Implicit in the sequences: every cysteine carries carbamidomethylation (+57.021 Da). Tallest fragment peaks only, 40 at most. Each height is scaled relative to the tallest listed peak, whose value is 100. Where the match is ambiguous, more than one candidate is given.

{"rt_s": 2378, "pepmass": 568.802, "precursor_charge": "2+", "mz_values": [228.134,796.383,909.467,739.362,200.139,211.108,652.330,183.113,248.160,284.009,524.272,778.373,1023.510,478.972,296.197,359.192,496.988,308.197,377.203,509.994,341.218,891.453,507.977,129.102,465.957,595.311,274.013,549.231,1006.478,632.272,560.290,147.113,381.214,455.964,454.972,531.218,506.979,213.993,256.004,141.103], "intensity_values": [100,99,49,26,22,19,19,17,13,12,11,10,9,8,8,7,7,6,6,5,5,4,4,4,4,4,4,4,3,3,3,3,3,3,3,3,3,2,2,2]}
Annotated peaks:
- 228.134: b2
- 796.383: y8
- 909.467: y9
- 739.362: y7
- 200.139: a2
- 211.108: b2-NH3
- 652.330: y6
- 248.160: y2
- 524.272: y4
- 778.373: y8-H2O
- 1023.510: y10
- 359.192: y3-H2O
- 377.203: y3
- 341.218: b3
- 891.453: y9-H2O
- 129.102: y1-H2O
- 595.311: y5
- 1006.478: y10-NH3
- 560.290: precursor-NH3(2+)
- 147.113: y1
- 381.214: b4-NH3
Sequences that fit: {"LNIGSGAFETK": "secure"}
Elemental formula: C50H81N13O17
Theoretical neutral mass: 1135.5873 Da
Bond coverage: 10 of 10
From protein: Centrosomal protein kizuna (KIZ, Q2M2Z5)
Taxon: Homo sapiens
Neutral mass: 1135.589 Da

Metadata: The biological material was derived from Homo sapiens. Ions fragmented via HCD.